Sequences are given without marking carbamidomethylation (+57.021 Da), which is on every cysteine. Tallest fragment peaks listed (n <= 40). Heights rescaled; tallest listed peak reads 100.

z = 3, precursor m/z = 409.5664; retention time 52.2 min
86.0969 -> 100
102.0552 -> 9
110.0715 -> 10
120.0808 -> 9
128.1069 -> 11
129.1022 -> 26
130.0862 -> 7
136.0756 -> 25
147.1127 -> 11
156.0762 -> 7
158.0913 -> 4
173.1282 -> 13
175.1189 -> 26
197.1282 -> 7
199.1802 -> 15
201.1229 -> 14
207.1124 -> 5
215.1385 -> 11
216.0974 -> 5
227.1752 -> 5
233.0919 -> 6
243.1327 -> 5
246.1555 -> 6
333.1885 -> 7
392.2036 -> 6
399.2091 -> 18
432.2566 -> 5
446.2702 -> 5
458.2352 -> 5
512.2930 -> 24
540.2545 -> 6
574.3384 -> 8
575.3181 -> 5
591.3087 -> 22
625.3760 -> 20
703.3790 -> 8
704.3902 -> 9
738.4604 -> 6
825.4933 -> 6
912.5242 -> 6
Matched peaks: y1 (175.1189) | y3 (399.2091) | y4 (512.2930) | y5 (625.3760) | y6 (738.4604) | y7 (825.4933) | y8 (912.5242) | b2 (201.1229) | y1-NH3 (158.0913) | a2 (173.1282) | II-CO internal (199.1802) | TN internal (216.0974) | II internal (227.1752) | Imm-L/I (86.0969) | Imm-H (110.0715)
Shortlist:
1) VTNSSIIISHR: 99%
Modifications: none | Chemical formula: C52H91N17O17 | Mass error: -0.4 ppm | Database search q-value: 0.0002 | Protein: F-box only protein 6 (Fbxo6, Q9QZN4) | Species: Mus musculus | Observed mass: 1225.677 Da

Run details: The sample was taken from Mus musculus. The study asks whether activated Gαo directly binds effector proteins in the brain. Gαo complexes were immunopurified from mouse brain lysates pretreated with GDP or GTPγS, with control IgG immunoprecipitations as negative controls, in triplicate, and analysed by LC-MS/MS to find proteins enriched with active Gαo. Whole brain lysate pretreated with GDP or GTPγS; anti-Gαo or control IgG crosslinked-bead IP; short SDS-PAGE gel plug, in-gel trypsin digestion; nanoACQUITY UPLC C18, Q Exactive Plus DDA HCD. Conditions of this sample: material: whole brain lysate immunoprecipitate; treatment: anti-Gαo IP, GTPγS; dose: 100 µM nucleotide; extract: gel plug in-gel tryptic digest. Protein digestion was performed with trypsin. Mass spectrometer used: Q Exactive Plus.